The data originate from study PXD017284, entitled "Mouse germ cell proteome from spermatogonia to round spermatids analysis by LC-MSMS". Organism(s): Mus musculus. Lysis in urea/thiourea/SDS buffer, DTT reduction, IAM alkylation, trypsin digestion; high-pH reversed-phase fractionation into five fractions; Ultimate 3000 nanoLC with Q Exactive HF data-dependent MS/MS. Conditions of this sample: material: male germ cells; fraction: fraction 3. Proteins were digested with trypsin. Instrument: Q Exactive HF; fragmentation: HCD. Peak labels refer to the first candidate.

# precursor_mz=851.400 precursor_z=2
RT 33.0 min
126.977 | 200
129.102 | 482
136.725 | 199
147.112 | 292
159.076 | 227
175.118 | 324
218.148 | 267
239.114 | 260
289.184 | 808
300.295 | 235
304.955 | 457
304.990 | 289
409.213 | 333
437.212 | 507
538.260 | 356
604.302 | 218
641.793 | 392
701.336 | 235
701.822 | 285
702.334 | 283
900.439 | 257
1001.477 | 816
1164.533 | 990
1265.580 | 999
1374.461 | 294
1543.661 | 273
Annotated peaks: 147.11 [y1 +K] | 218.15 [y2 +A] | 289.18 [y3 +A] | 900.44 [y9] | 1164.53 [y11 +YT] | 1265.58 [y12 +T] | 701.82 [y13^2 +H] | 437.21 [b4] | 538.26 [b5 +T] | 701.34 [b6 +Y] | 1001.48 [b9 +TQA] | 641.79 [b12^2 +GSH] | 129.10 [y1-H2O] | 159.08 [a2] | 239.11 [internal HT]
Proposed sequence: N[Deamidated]AIHTYTQAGSHMAAK
P(correct): 0.95
Formula: C72H112N22O24S; Calculated mass: 1700.7941 Da; Share of listed intensity explained: 70%; Bonds covered: 10 of 15; Organism: Mus musculus; Observed mass: 1700.785 Da